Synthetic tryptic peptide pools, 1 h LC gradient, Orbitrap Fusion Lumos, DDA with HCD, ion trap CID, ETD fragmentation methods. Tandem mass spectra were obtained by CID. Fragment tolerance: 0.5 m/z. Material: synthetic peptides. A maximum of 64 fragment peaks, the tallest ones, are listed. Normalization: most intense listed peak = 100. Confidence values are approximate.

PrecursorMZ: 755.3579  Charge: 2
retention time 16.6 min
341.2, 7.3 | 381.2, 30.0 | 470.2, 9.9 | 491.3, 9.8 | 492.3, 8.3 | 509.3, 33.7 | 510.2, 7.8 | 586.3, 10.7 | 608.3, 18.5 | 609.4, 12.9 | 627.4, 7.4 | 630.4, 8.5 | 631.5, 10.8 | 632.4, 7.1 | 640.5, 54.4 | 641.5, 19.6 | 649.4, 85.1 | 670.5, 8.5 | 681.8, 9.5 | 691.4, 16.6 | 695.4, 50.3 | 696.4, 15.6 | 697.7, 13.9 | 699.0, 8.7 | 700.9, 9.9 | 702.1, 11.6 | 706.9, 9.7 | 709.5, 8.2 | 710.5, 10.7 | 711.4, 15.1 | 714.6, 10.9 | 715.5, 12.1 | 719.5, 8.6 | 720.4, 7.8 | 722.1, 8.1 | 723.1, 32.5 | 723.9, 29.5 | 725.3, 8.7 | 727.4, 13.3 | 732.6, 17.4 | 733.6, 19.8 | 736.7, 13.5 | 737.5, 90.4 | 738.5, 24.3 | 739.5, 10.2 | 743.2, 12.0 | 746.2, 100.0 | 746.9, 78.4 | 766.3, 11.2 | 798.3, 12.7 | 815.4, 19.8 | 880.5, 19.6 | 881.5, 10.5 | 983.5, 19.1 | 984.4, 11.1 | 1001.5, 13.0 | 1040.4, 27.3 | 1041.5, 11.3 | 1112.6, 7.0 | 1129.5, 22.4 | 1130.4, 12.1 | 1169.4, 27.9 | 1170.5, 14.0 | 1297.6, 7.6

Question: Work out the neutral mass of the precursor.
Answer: 1508.701 Da = 2 × (m/z − 1.00728).

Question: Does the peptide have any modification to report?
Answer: Yes. Reportable: carbamidomethylation on C5 and oxidation on M12.

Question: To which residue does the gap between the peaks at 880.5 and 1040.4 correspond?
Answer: The difference is 159.9, which corresponds to cysteine (C) with carbamidomethylation, residue mass 160.0.

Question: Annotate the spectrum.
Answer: [(381.2, "y3 +SM(ox)K"), (509.3, "y4 +Q"), (608.3, "y5 +V"), (695.4, "y6 +S"), (766.3, "y7 +A"), (880.5, "y8 +N"), (1040.4, "y9 +C(cam)"), (1169.4, "y10 +E"), (1297.6, "y11 +Q"), (649.4, "y11(2+)"), (699.0, "y12(2+) +V"), (341.2, "b3 +LVQ"), (470.2, "b4 +E"), (630.4, "b5 +C(cam)"), (815.4, "b7 +NA"), (1001.5, "b9 +SV"), (1129.5, "b10 +Q"), (640.5, "y11-H2O(2+)"), (727.4, "b6-NH3"), (798.3, "b7-NH3"), (983.5, "b9-H2O"), (1112.6, "b10-NH3"), (746.2, "parent-H2O(2+)"), (510.2, "y4+i"), (696.4, "y6+i"), (881.5, "y8+i"), (1041.5, "y9+i"), (1130.4, "b10+i"), (1170.5, "y10+i")]

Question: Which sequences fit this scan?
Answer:
1. LVQEC(cam)NASVQSM(ox)K, very strong